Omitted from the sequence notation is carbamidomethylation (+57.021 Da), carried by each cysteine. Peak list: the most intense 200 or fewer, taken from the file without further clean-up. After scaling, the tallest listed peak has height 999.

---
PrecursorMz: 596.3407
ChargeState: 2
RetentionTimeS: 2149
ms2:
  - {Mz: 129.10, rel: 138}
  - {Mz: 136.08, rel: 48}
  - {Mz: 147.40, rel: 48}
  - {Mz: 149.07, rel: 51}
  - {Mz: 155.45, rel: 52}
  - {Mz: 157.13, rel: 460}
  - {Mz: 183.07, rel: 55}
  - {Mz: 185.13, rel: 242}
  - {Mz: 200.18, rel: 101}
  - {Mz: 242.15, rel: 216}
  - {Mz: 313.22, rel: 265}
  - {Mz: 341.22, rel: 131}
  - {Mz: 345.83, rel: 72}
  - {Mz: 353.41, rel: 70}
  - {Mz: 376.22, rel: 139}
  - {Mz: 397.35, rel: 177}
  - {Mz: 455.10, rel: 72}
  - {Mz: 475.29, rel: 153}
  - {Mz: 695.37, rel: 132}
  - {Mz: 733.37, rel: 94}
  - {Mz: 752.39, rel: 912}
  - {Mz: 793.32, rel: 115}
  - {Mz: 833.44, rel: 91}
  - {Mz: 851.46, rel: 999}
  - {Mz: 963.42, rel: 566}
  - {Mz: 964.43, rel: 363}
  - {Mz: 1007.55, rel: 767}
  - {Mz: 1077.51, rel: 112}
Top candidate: AIGVVGGYVAGTK
Confidence in the match: 0.99
Mods: none | Elemental formula: C54H90N14O16 | Theoretical neutral mass: 1190.6659 Da | Mass error: +0.8 ppm | Intensity explained: 71% | Protein: Putative pyridoxal phosphate-dependent acyltransferase (SAV0550, P60121) | Protein positions: 244-256 | Neutral mass: 1190.667 Da | Residues whose order the peaks leave open: A1-I2, G7-Y8, A10-K13
What each peak is: 851.46 [y9]; 752.39 [y8]; 1007.55 [y11]; 157.13 [a2]; 313.22 [a4]; 185.13 [b2]; 242.15 [b3]; 475.29 [y5]; 376.22 [y4]; 129.10 [y1-18]; 695.37 [y7]; 341.22 [b4]; 833.44 [y9-18]; 136.08 [imm(Y)]

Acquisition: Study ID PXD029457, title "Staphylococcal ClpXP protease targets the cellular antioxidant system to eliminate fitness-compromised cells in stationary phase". Derived from Staphylococcus aureus. Proteolysis was carried out with trypsin. Data were collected on Orbitrap Fusion Lumos.